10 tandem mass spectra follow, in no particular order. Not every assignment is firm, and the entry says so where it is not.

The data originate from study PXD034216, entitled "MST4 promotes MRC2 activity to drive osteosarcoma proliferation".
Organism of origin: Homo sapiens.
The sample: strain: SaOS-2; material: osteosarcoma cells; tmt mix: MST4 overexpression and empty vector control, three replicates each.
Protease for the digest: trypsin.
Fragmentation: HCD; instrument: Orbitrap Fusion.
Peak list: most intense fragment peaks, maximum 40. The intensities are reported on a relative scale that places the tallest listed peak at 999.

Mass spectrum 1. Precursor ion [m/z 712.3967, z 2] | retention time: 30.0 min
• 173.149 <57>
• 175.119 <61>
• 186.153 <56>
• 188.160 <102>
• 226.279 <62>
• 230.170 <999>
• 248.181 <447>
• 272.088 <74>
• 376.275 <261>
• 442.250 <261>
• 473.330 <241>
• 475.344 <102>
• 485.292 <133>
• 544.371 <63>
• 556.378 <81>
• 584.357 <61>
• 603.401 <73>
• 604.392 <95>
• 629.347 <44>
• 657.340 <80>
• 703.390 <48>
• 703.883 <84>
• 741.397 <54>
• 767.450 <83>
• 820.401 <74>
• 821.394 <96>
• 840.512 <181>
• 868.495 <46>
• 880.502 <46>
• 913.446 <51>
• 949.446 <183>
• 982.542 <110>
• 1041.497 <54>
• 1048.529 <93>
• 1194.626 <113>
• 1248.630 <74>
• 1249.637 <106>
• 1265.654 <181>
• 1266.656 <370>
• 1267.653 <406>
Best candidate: no reliable match

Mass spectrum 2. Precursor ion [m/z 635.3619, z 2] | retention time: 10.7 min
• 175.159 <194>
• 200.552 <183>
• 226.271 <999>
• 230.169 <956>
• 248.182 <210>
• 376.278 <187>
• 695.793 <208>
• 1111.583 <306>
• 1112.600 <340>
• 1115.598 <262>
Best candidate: no confident match

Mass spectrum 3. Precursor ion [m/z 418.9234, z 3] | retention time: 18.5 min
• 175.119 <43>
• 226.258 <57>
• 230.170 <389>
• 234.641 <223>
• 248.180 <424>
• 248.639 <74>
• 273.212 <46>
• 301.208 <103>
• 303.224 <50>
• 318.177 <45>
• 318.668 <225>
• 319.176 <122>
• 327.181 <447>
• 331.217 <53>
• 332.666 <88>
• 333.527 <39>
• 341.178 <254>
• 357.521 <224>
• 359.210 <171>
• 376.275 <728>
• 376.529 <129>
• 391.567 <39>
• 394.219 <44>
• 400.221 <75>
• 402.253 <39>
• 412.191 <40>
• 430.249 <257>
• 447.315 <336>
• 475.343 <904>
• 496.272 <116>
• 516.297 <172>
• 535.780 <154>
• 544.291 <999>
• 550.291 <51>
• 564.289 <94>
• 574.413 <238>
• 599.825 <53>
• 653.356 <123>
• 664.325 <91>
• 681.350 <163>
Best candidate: [TMT6plex]-AENHVVK[TMT6plex]
Assignment confidence: 95%
Not ruled out: none
Theoretical neutral mass: 1253.7498 Da
Marked peaks:
• 175.119 <43> (unassigned)
• 226.258 <57> (unassigned)
• 230.170 <389> (tag ion)
• 234.641 <223> (unassigned)
• 248.180 <424> (unassigned)
• 248.639 <74> (unassigned)
• 273.212 <46> (a(1)+)
• 301.208 <103> (b(1)+)
• 303.224 <50> (unassigned)
• 318.177 <45> (unassigned)
• 318.668 <225> (unassigned)
• 319.176 <122> (unassigned)
• 327.181 <447> (unassigned)
• 331.217 <53> (unassigned)
• 332.666 <88> (b(4)-NH3++)
• 333.527 <39> (unassigned)
• 341.178 <254> (b(4)++)
• 357.521 <224> (unassigned)
• 359.210 <171> (unassigned)
• 376.275 <728> (y(1)+)
• 376.529 <129> (unassigned)
• 391.567 <39> (unassigned)
• 394.219 <44> (unassigned)
• 400.221 <75> (unassigned)
• 402.253 <39> (a(2)+)
• 412.191 <40> (unassigned)
• 430.249 <257> (b(2)+)
• 447.315 <336> (unassigned)
• 475.343 <904> (y(2)+)
• 496.272 <116> (unassigned)
• 516.297 <172> (a(3)+)
• 535.780 <154> (unassigned)
• 544.291 <999> (b(3)+)
• 550.291 <51> (unassigned)
• 564.289 <94> (unassigned)
• 574.413 <238> (y(3)+)
• 599.825 <53> (unassigned)
• 653.356 <123> (a(4)+)
• 664.325 <91> (b(4)-NH3+)
• 681.350 <163> (b(4)+)

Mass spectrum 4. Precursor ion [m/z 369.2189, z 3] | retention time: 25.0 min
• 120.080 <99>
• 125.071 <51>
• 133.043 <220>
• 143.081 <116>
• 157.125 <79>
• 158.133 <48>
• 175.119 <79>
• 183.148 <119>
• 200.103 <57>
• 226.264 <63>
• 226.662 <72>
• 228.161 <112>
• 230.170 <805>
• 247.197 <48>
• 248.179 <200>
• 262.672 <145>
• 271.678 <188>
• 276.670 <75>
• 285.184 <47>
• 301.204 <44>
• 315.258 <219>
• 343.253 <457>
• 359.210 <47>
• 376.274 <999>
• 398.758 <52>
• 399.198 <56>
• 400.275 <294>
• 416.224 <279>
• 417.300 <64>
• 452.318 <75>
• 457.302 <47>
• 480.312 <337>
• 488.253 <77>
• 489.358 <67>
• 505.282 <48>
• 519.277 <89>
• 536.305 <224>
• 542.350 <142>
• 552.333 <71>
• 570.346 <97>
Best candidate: unknown

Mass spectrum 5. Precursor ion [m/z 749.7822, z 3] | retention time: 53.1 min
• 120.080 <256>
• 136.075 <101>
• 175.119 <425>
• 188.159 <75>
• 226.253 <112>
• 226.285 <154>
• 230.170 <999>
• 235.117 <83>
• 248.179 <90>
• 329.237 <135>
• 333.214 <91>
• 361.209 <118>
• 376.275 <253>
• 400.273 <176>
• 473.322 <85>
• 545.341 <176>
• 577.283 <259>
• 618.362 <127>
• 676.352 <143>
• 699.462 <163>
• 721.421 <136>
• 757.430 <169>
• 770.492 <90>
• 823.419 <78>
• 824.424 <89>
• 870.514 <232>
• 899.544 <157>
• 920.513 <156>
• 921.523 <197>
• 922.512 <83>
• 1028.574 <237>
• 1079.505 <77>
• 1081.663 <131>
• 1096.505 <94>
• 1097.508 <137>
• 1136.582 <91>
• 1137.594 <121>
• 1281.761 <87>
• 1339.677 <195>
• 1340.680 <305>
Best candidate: unassigned

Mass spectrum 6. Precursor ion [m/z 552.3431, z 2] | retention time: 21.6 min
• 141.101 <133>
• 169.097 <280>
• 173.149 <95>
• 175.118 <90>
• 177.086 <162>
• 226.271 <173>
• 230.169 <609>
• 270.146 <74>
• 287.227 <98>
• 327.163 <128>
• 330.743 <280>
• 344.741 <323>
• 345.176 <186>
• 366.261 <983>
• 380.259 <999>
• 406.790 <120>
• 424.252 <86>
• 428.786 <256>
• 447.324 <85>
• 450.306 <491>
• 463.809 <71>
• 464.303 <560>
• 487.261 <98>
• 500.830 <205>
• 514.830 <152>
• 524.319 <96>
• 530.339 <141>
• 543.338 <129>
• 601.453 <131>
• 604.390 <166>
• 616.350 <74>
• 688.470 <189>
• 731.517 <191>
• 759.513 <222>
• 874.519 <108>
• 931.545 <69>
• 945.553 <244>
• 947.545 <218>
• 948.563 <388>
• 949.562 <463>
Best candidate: no peptide assigned

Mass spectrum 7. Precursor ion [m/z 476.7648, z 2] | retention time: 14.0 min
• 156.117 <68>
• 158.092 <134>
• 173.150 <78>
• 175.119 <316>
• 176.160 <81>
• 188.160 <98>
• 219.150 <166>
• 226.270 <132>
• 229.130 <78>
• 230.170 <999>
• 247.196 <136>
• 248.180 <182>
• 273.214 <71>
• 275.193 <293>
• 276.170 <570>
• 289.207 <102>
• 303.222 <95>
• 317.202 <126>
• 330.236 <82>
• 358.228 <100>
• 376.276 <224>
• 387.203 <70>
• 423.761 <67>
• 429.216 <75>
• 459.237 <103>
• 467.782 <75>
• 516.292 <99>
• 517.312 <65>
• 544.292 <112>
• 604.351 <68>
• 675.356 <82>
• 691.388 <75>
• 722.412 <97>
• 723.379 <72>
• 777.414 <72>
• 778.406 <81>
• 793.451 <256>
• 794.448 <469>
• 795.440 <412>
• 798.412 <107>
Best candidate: [TMT6plex]-SLSSSSR
Assignment confidence: 80%
Not ruled out: none
Marked peaks:
• 156.117 <68> (unassigned)
• 158.092 <134> (y(1)-NH3+)
• 173.150 <78> (unassigned)
• 175.119 <316> (y(1)+)
• 176.160 <81> (unassigned)
• 188.160 <98> (unassigned)
• 219.150 <166> (unassigned)
• 226.270 <132> (unassigned)
• 229.130 <78> (unassigned)
• 230.170 <999> (tag ion)
• 247.196 <136> (unassigned)
• 248.180 <182> (unassigned)
• 273.214 <71> (unassigned)
• 275.193 <293> (unassigned)
• 276.170 <570> (unassigned)
• 289.207 <102> (a(1)+)
• 303.222 <95> (unassigned)
• 317.202 <126> (b(1)+)
• 330.236 <82> (unassigned)
• 358.228 <100> (unassigned)
• 376.276 <224> (unassigned)
• 387.203 <70> (unassigned)
• 423.761 <67> (unassigned)
• 429.216 <75> (unassigned)
• 459.237 <103> (unassigned)
• 467.782 <75> (unassigned)
• 516.292 <99> (unassigned)
• 517.312 <65> (b(3)+)
• 544.292 <112> (unassigned)
• 604.351 <68> (b(4)+)
• 675.356 <82> (unassigned)
• 691.388 <75> (b(5)+)
• 722.412 <97> (unassigned)
• 723.379 <72> (unassigned)
• 777.414 <72> (unassigned)
• 778.406 <81> (b(6)+)
• 793.451 <256> (unassigned)
• 794.448 <469> (unassigned)
• 795.440 <412> (unassigned)
• 798.412 <107> (unassigned)

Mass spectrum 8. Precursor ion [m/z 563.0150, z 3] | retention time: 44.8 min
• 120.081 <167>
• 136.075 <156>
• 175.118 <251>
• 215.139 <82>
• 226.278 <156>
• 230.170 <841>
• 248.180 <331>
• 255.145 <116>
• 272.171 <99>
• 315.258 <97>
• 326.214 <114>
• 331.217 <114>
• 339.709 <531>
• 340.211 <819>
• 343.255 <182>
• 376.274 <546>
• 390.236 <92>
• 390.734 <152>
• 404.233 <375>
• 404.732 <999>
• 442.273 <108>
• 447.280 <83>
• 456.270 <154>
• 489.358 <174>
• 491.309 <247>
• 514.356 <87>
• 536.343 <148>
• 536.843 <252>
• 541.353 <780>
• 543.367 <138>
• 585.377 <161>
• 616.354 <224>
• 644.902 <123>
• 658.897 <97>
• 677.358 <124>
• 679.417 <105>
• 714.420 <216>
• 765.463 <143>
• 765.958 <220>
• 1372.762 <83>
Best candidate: [TMT6plex]-LSADVK[TMT6plex]PFVPR
Assignment confidence: 90%
Not ruled out: none
Theoretical neutral mass: 1686.0234 Da
Marked peaks:
• 120.081 <167> (Imm-F)
• 136.075 <156> (unassigned)
• 175.118 <251> (y(1)+)
• 215.139 <82> (unassigned)
• 226.278 <156> (unassigned)
• 230.170 <841> (tag ion)
• 248.180 <331> (unassigned)
• 255.145 <116> (y(2)-NH3+)
• 272.171 <99> (y(2)+)
• 315.258 <97> (a(1)+)
• 326.214 <114> (unassigned)
• 331.217 <114> (unassigned)
• 339.709 <531> (unassigned)
• 340.211 <819> (unassigned)
• 343.255 <182> (b(1)+)
• 376.274 <546> (unassigned)
• 390.236 <92> (unassigned)
• 390.734 <152> (unassigned)
• 404.233 <375> (unassigned)
• 404.732 <999> (unassigned)
• 442.273 <108> (unassigned)
• 447.280 <83> (unassigned)
• 456.270 <154> (unassigned)
• 489.358 <174> (unassigned)
• 491.309 <247> (unassigned)
• 514.356 <87> (unassigned)
• 536.343 <148> (y(7)++)
• 536.843 <252> (b(6)++)
• 541.353 <780> (unassigned)
• 543.367 <138> (unassigned)
• 585.377 <161> (b(7)++)
• 616.354 <224> (b(4)+)
• 644.902 <123> (unassigned)
• 658.897 <97> (b(8)++)
• 677.358 <124> (unassigned)
• 679.417 <105> (unassigned)
• 714.420 <216> (unassigned)
• 765.463 <143> (unassigned)
• 765.958 <220> (unassigned)
• 1372.762 <83> (unassigned)

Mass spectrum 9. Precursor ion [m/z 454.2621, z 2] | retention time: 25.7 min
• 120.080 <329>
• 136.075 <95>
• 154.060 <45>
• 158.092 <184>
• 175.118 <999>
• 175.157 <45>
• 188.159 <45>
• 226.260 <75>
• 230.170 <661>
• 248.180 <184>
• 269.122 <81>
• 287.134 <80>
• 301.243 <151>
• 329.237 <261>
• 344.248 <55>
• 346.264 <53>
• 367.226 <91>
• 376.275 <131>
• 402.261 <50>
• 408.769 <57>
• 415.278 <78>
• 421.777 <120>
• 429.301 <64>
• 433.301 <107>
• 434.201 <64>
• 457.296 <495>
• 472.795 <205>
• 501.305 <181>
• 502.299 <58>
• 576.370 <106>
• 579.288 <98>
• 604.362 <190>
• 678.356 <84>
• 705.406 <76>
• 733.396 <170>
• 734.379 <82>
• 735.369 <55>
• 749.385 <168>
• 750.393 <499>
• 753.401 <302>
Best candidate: no peptide assigned

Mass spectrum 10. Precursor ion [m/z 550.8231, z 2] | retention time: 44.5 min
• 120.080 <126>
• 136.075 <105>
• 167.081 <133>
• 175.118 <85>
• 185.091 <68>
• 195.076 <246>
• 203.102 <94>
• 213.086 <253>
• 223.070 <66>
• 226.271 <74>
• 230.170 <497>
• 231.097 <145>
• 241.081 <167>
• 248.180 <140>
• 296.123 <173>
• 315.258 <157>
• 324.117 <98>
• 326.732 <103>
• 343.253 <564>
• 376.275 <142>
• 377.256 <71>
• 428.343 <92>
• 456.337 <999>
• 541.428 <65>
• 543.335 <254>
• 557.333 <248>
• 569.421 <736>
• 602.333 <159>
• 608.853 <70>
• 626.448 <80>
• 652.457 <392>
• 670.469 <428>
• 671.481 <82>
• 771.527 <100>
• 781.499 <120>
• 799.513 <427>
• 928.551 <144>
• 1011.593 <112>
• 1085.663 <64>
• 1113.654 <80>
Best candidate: unidentified